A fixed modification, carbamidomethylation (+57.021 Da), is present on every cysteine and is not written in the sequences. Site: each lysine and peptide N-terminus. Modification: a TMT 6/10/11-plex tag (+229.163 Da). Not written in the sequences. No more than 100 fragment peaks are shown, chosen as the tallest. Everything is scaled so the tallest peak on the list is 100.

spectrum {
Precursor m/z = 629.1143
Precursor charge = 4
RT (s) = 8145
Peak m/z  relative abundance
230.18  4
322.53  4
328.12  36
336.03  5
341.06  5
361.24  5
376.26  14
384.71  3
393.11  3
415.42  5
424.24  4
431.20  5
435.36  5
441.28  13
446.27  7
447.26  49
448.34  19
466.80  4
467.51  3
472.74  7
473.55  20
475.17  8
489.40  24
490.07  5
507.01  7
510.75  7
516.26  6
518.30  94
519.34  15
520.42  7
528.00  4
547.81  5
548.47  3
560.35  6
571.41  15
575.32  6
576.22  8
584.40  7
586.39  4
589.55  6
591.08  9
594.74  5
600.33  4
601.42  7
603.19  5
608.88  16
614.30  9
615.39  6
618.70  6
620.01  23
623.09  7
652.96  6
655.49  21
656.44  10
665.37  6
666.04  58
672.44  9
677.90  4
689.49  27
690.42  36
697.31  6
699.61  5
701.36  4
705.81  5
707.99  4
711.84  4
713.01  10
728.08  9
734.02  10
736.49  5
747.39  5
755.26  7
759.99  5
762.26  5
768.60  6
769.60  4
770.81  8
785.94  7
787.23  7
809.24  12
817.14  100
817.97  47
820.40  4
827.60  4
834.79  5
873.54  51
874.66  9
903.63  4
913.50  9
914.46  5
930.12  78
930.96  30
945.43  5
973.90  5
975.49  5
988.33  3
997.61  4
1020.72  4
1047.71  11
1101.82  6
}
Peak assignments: 376.26 y1+, 447.26 y2+, 518.30 y3+, 655.49 y4+, 768.60 y5+, 441.28 y6++, 734.02 y9++, 571.41 y11+++, 913.50 y12++, 361.24 b1+, 489.40 b2+, 689.49 b4+, 1047.71 b7+, 817.14 b10++, 873.54 b11++, 930.12 b12++, 672.44 b4-NH3+, 448.34 y2+ isotope, 519.34 y3+ isotope, 656.44 y4+ isotope, 769.60 y5+ isotope
Best match: MQSINEDLKDILHAAK (very high, 99%)
Monoisotopic mass: 2512.4292 Da
Intensity explained: 47%
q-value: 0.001
Protein match: Activating signal cointegrator 1 complex subunit 3 (ASCC3, Q8N3C0)
Protein's organism: Homo sapiens
Neutral mass: 2512.428 Da

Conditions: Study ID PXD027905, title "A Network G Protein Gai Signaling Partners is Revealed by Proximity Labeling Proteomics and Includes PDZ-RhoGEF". Source species: Homo sapiens. Enzyme: trypsin. Spectra were recorded on Orbitrap Fusion using CID fragmentation. Fragment masses are of low resolution, good to about 0.5 m/z.